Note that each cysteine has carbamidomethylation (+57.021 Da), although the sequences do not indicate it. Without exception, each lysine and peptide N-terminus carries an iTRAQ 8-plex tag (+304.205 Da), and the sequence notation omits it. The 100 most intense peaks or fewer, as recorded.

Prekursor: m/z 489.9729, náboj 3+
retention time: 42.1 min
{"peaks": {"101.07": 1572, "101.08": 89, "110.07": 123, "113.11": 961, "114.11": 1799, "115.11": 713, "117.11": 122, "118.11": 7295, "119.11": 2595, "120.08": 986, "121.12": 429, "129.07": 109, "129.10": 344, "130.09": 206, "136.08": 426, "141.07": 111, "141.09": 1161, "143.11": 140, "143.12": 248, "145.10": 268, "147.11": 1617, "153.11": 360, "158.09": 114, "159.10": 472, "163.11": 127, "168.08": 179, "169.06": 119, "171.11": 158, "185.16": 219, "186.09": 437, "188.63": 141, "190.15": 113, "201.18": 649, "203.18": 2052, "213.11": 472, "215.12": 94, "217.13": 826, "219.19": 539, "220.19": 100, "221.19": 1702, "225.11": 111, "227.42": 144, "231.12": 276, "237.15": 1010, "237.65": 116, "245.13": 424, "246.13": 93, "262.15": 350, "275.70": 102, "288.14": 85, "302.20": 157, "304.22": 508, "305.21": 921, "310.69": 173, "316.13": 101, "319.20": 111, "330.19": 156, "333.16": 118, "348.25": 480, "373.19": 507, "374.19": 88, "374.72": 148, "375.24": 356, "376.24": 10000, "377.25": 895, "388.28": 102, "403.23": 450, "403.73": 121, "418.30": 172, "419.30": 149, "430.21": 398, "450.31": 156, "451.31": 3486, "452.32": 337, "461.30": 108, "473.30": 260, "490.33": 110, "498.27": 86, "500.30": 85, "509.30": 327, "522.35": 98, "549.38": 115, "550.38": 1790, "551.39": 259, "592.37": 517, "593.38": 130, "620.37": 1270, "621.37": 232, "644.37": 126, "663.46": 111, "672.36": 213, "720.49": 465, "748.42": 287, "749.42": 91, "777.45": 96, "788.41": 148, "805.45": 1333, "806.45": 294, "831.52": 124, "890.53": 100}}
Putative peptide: APFQGLVK
Probability correct: 0.99
Mods: only the fixed ones | Intensity explained: 66% | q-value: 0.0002 | Protein: Zona pellucida sperm-binding protein 2 (ZP2, A0A8C2RY45) | Observed mass: 1466.897 Da | Stretches of unproven order: none
Marked peaks:
376.24 b1
118.11 reporter
451.31 y1
119.11 reporter
114.11 reporter
550.38 y2
101.07 imm Q
805.45 b5
620.37 b3
113.11 reporter
305.21 whole tag
377.25 b1 iso1
217.13 int PF-CO
115.11 reporter
592.37 a3
348.25 a1
720.49 y4
186.09 int QG
121.12 reporter
245.13 int PF
806.45 b5 iso1
748.42 b4
473.30 b2
551.39 y2 iso1
621.37 b3 iso1
788.41 b5-NH3
831.52 y5-NH3
117.11 reporter
333.16 int FQG
158.09 int QG-CO
663.46 y3
275.70 y2++
777.45 a5
246.13 int PF iso1
749.42 b4 iso1

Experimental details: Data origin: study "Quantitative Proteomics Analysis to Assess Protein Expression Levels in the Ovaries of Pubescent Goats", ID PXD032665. The analysed material came from Capra hircus. Conditions of this sample: strain: Anhui white goat; material: ovary; itraq mix: prepubertal and pubertal ovaries. The peptides result from digestion with trypsin. The instrument used was Q Exactive HF.